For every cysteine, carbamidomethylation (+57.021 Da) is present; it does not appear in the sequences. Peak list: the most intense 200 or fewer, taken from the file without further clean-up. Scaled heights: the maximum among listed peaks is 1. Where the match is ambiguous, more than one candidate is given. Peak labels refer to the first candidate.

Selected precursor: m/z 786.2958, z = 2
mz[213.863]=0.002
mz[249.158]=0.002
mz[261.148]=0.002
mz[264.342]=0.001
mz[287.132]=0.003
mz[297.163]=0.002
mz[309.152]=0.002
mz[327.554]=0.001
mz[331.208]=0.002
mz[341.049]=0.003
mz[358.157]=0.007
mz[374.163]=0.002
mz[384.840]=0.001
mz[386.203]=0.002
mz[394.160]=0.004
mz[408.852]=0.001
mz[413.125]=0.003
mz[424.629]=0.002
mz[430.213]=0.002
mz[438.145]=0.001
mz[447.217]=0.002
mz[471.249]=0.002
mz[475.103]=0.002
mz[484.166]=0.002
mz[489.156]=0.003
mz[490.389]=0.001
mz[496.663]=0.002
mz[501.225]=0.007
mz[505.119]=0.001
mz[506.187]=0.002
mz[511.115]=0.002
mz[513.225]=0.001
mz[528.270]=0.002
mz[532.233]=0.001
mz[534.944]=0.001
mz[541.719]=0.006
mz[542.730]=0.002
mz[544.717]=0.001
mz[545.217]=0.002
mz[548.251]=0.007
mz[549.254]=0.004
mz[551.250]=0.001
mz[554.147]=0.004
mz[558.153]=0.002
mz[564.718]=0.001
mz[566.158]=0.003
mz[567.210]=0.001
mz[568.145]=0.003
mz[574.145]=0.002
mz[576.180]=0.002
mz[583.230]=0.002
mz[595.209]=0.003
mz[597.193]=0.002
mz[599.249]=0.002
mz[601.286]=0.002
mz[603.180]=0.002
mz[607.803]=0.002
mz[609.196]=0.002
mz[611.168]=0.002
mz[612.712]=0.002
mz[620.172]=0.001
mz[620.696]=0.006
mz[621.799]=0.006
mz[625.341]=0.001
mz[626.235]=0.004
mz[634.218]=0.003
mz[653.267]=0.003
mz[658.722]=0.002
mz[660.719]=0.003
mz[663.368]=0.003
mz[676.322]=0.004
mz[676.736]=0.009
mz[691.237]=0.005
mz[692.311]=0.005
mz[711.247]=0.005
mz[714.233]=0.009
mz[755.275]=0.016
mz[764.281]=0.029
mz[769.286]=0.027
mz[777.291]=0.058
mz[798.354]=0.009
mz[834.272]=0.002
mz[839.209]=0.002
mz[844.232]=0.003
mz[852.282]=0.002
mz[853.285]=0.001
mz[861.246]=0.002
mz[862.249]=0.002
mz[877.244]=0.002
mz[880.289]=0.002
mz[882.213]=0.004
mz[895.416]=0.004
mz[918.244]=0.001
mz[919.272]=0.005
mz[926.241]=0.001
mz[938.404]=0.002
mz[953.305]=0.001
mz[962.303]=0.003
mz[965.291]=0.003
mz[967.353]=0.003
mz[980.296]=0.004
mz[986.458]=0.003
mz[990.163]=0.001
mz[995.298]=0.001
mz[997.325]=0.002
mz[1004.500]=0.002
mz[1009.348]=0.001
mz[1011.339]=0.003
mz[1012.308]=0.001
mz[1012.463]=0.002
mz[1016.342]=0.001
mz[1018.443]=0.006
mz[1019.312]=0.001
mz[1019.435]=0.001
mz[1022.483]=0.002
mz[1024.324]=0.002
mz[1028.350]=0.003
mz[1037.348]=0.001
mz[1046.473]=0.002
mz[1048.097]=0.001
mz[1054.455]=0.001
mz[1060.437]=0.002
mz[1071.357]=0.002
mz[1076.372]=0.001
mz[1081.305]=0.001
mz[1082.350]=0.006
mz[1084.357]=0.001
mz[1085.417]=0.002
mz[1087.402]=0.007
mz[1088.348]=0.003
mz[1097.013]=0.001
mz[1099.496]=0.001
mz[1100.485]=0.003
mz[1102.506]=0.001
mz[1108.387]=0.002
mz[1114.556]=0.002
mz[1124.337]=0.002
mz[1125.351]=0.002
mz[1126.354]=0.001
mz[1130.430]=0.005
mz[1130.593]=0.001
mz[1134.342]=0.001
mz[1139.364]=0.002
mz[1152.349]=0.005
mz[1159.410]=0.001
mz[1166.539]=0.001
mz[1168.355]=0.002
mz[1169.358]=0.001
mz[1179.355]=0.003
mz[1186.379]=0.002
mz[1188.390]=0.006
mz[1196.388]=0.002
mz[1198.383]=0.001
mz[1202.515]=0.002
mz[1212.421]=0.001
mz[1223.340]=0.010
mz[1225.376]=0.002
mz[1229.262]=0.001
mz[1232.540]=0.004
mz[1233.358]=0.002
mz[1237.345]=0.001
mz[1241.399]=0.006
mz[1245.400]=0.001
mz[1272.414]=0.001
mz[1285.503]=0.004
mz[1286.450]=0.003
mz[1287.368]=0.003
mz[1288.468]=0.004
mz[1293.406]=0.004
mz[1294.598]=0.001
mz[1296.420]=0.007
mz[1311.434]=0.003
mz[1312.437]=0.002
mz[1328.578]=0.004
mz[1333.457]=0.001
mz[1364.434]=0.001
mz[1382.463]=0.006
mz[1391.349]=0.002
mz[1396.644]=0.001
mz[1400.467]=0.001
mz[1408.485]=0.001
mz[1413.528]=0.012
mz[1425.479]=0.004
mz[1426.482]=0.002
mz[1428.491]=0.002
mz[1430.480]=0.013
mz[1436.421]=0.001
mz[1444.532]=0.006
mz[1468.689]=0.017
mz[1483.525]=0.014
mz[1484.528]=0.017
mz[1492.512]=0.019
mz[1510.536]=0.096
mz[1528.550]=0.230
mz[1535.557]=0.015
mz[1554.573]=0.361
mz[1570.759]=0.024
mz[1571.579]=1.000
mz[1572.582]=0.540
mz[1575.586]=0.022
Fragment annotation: y4 = 447.217; y7 +SYT = 798.354; y9 +GY = 1018.443; y10 +D[Cation:Fe] = 1186.379; y12 +QV = 1413.528; b3 +TGQ = 287.132; b4 +V = 386.203; b5 +D[Cation:Fe] = 554.147; b6 +G = 611.168; b8 +YS = 861.246; b9 +Y = 1024.324; b10 +T = 1125.351; b12 +DA = 1311.434; b13 +N = 1425.479; y10-H2O = 1168.355; y11-H2O 2+ = 634.218; b8-NH3 = 844.232; b12-H2O = 1293.406; prec-H2O 2+ = 777.291; prec = 1571.579; b8 isotope = 862.249; b10 isotope = 1126.354; y10-H2O isotope = 1169.358; b12 isotope = 1312.437; b13 isotope = 1426.482; prec isotope = 1572.582
Likeliest peptide: TGQVDGYSYTDANK plus an iron(III) ion in place of three protons (+52.911 Da), site not determined (possible)
Observed mass: 1570.577 Da

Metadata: The sample under study is from Periconia digitata. Sample conditions: strain: Y3 (CNCM I-4278); material: mycelium. Digestion protease: trypsin. The mass spectrometer was timsTOF Pro.